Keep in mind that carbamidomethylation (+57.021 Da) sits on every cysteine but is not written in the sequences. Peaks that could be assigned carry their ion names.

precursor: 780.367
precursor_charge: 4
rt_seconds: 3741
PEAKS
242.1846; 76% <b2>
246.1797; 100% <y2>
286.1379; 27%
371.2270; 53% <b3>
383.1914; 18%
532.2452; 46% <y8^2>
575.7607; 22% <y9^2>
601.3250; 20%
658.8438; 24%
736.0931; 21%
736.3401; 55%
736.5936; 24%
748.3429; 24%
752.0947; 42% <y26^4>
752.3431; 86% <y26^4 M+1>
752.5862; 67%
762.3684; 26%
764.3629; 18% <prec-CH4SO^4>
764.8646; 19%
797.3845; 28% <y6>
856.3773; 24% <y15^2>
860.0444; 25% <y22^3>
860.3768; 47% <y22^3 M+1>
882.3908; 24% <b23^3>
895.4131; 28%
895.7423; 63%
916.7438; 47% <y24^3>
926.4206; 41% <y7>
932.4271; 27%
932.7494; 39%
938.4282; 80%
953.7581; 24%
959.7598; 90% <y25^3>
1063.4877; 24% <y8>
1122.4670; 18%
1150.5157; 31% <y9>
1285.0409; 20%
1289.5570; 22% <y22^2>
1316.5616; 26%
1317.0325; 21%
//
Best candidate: IKEGLTETTYRDAGM(ox)SAQSHEYCVEVK
Reliability: very likely
Modifications: oxidation on M15
Molecular formula: C131H208N36O48S2
Calculated mass: 3117.4383 Da
Matched intensity: 56%
Order not fixed by the main ion series: G4-L5, T6-D12, A13-Q18, Y22-C23, V24-E25, V26-K27

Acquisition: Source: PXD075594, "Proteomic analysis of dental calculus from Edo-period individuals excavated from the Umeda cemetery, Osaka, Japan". Conditions of this sample: organism: Homo sapiens; material: dental calculus (archaeological). Proteolytic enzyme: trypsin. Setup: Q Exactive Plus, HCD.